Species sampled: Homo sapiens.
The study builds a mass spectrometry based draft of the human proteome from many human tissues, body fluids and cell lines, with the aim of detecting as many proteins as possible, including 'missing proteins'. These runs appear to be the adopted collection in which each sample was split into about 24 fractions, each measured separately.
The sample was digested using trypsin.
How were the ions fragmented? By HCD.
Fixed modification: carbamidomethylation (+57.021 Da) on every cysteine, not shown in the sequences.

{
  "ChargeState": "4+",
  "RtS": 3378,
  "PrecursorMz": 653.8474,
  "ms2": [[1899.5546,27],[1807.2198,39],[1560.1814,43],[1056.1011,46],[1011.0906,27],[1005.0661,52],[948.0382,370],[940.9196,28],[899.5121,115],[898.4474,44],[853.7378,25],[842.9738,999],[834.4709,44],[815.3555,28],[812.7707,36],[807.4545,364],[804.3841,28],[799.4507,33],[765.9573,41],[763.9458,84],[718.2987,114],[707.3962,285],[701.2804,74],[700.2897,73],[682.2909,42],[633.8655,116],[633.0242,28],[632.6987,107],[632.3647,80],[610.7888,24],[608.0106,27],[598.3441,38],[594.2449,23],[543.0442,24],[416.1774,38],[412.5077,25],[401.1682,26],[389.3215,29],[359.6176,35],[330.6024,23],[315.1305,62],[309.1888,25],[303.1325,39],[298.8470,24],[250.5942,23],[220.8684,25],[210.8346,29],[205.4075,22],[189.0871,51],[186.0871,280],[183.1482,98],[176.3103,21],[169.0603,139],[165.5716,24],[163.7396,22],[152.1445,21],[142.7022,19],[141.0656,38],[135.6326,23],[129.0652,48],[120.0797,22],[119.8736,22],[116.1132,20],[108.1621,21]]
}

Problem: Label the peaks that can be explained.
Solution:
ion	m/z
y10++	598.3441
y11++ +A	633.8655
y12++ +F	707.3962
y13++ +I	763.9458
y14++ +S	807.4545
y15++ +A	842.9738
y16++ +I	899.5121
y17++ +P	948.0382
y17+++	632.3647
y18++ +N	1005.0661
b2 +GQ	186.0871
b3 +E	315.1305
b4 +T	416.1774
b7 +STN	718.2987
b8 +P	815.3555
b2-NH3	169.0603
b7-H2O	700.2897
b7-NH3	701.2804
int(TS)	189.0871
int(STN)	303.1325
imm F	120.0797
y17+++ M+1	632.6987

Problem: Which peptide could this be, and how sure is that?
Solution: GQETSTNPIASIFAWTRGLAHRAK (prob. 99%)

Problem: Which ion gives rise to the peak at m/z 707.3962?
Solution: That peak, m/z 707.3962, is y12++: the last 12 residues (FAWTRGLAHRAK), charge 2+.

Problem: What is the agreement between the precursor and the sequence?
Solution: The error is -0.5 ppm relative to the theoretical m/z of 653.8478.

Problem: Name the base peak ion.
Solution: Peak m/z 842.9738 -> y15++: the last 15 residues (ASIFAWTRGLAHRAK), charge 2+.

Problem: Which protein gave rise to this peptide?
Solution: Isocitrate dehydrogenase [NADP] cytoplasmic (IDH1, O75874), residues 322 to 345.